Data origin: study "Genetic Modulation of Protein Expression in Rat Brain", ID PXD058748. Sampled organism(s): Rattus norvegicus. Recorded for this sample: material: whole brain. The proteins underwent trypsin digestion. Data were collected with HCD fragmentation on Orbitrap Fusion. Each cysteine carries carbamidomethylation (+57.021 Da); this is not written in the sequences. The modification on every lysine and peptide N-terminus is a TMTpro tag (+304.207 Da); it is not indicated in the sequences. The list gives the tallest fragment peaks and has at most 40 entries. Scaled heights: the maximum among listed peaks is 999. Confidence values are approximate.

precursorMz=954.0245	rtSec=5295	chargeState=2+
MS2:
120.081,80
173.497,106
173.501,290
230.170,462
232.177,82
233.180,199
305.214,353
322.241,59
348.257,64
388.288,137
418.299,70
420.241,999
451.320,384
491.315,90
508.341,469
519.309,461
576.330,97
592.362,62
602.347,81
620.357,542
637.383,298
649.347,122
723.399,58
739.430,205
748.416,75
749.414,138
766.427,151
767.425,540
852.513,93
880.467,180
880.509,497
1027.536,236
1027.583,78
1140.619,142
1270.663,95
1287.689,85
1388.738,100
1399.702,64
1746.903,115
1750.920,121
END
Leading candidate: DVTFLFNEEGK (almost certain)
Modified residues: only the fixed ones
Elemental formula: C75[13C]14H137N15[15N]4O26
Precursor mass error: +0.6 ppm
Share of listed intensity explained: 77%
Bonds covered: 10 of 10
Marked peaks:
120.081,immonium F
305.214,intact tag
420.241,b1
451.320,y1
491.315,a2
508.341,y2
519.309,b2
592.362,a3
602.347,b3-H2O
620.357,b3
637.383,y3
739.430,a4
748.416,y4-H2O
749.414,b4-H2O
766.427,y4
767.425,b4
852.513,a5
880.467,y5
880.509,b5
1027.536,y6
1027.583,b6
1140.619,y7
1270.663,b8
1287.689,y8
1388.738,y9
1399.702,b9